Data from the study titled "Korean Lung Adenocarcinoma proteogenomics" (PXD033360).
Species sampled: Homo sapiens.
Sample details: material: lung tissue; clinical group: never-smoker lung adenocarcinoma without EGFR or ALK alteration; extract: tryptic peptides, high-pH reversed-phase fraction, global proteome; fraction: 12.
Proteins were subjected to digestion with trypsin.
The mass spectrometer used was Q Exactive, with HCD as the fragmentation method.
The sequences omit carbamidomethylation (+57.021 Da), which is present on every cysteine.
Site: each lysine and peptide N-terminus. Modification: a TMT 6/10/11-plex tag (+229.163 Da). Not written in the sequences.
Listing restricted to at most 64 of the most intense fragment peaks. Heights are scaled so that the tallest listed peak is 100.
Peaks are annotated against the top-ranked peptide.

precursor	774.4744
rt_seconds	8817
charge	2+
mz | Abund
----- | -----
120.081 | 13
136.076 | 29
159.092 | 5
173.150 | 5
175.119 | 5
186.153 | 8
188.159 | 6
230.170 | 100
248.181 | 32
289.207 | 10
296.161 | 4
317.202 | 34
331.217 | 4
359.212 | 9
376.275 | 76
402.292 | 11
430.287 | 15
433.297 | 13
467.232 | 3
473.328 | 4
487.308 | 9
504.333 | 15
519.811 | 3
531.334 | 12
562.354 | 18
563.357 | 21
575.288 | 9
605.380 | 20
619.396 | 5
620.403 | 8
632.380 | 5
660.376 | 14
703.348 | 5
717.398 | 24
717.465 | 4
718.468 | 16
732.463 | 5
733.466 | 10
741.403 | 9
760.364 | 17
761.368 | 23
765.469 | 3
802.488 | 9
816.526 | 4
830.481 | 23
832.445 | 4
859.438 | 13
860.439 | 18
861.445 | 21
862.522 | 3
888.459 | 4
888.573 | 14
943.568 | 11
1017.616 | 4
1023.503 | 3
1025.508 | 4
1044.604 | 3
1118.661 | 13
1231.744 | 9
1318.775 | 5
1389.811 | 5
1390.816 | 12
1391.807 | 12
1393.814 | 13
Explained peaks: 376.28 [y1 +K], 504.33 [y2 +Q], 605.38 [y3 +T], 718.47 [y4 +L], 888.57 [y6 +GL], 1017.62 [y7 +E], 1118.66 [y8 +T], 1231.74 [y9 +I], 317.20 [b1 +S], 430.29 [b2 +I], 531.33 [b3 +T], 660.38 [b4 +E], 717.40 [b5 +G], 830.48 [b6 +L], 943.57 [b7 +L], 1044.60 [b8 +T], 487.31 [y2-NH3], 289.21 [a1], 402.29 [a2], 632.38 [a4], 802.49 [a6], 765.47 [prec-H2O²⁺], 230.17 [cleaved tag]
Best match: SITEGLLTQK [0.99]
Formula: C63[13C]8H124N14[15N]2O21 | Calculated mass: 1546.9336 Da | Precursor error: +0.4 ppm | Matched intensity: 53% | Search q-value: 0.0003